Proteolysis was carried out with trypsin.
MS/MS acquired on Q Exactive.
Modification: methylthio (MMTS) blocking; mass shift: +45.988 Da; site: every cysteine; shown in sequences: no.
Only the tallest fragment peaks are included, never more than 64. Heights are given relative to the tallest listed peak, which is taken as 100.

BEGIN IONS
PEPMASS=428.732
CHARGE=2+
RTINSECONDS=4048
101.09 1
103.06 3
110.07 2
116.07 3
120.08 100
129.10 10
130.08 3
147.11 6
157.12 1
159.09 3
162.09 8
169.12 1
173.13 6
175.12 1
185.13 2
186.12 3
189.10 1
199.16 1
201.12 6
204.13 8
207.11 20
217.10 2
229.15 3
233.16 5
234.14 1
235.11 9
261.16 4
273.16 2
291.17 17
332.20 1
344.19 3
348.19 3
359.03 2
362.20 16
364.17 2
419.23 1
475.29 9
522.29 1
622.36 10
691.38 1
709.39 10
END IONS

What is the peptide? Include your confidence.
FSFLASGK - confident

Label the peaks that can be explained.
immonium F 120.08, y1-18 129.10, y1 147.11, y2-18 186.12, y2 204.13, a2 207.11, b2-18 217.10, y5-18^2 229.15, int FL-28 233.16, b2 235.11, int FL 261.16, y3-18 273.16, y3 291.17, int FLA 332.20, y4-18 344.19, int SFL 348.19, y4 362.20, b3-18 364.17, int SFLA 419.23, y5 475.29, y6 622.36, y7-18 691.38, y7 709.39

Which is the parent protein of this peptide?
1,4-alpha-glucan-branching enzyme (SBE1, P30924), residues 666 to 673; the same sequence is also encoded elsewhere (other genes: 3).

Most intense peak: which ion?
The ion observed at m/z 120.08 is immonium F. It represents the immonium ion of phenylalanine.

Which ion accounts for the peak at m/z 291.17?
Ion y3 is the peak at m/z 291.17: the last 3 residues (SGK), charge 1+.